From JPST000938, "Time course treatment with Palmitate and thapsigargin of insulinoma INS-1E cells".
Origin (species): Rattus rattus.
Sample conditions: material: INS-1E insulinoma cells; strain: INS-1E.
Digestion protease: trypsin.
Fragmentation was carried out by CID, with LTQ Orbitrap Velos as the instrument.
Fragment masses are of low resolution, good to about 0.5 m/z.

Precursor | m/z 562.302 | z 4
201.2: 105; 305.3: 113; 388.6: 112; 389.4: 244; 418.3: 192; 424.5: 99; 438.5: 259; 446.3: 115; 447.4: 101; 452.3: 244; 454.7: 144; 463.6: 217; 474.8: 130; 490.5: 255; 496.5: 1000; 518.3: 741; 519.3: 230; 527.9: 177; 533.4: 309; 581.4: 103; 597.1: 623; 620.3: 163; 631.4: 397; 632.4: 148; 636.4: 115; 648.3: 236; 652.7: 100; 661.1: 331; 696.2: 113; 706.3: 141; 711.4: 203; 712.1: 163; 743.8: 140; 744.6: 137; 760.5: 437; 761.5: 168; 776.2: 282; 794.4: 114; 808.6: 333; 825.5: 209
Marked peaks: y3 +TLR 389.4, y4 +E 518.3, y5 +L 631.4, y6 +E 760.5, y7^2+ +K[iTRAQ8plex] 597.1, y8^2+ +Q 661.1, y9^2+ +T 711.4, y10^2+ +E 776.2, b1 +[iTRAQ8plex]-M[Oxidation] 452.3, b2 +E 581.4, b4 +DE 825.5, b6^2+ +TQ 527.9, b7^2+ +K[iTRAQ8plex] 743.8, b8^2+ +E 808.6, y4 13C 519.3, y5 13C 632.4, y6 13C 761.5
Putative peptide: [iTRAQ8plex]-M[Oxidation]EDETQK[iTRAQ8plex]ELETLR
Confidence in the match: 0.99
Mods: an iTRAQ 8-plex tag on the N-terminus, oxidation on M1 and an iTRAQ 8-plex tag on K7; Molecular formula: C80[13C]14H160N24[15N]2O34S; Bond coverage: 10 of 12; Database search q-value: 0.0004; Observed mass: 2245.179 Da